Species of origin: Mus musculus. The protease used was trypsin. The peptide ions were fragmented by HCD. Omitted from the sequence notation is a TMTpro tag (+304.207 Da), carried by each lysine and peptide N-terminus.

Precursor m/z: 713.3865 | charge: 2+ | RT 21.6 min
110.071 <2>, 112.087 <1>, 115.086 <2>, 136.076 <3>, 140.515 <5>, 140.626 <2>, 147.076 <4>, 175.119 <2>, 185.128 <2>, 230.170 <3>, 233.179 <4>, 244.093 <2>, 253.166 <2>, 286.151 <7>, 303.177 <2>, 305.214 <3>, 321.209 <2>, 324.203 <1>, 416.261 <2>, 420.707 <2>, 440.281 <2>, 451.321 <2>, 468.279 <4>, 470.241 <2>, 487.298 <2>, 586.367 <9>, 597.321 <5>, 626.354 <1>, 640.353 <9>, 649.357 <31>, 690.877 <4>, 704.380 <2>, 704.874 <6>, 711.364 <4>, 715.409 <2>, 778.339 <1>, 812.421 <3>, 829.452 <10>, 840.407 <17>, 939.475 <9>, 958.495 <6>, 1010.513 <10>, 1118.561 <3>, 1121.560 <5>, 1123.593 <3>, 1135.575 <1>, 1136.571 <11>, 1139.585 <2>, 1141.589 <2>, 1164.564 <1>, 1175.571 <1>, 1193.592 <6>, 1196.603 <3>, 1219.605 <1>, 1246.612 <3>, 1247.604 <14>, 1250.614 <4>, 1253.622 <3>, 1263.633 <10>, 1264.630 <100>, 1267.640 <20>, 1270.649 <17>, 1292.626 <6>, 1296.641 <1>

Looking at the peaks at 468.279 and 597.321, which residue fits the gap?
Spacing 129.042 -> glutamate (E), residue mass 129.043.

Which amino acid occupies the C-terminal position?
Residue: glutamine (Q).

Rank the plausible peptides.
YENEVALRQ
Confidence: 0.99

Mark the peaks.
112.087 (imm R-NH3); 136.076 (imm Y); 147.076 (y1); 286.151 (y2-NH3); 303.177 (y2); 305.214 (cleaved tag); 416.261 (y3); 440.281 (a1); 468.279 (b1); 487.298 (y4); 586.367 (y5); 597.321 (b2); 640.353 (b8 2+); 704.380 (precursor-H2O 2+); 704.874 (precursor-NH3 2+); 711.364 (b3); 715.409 (y6); 812.421 (y7-NH3); 829.452 (y7); 840.407 (b4); 939.475 (b5); 958.495 (y8); 1010.513 (b6); 1123.593 (b7)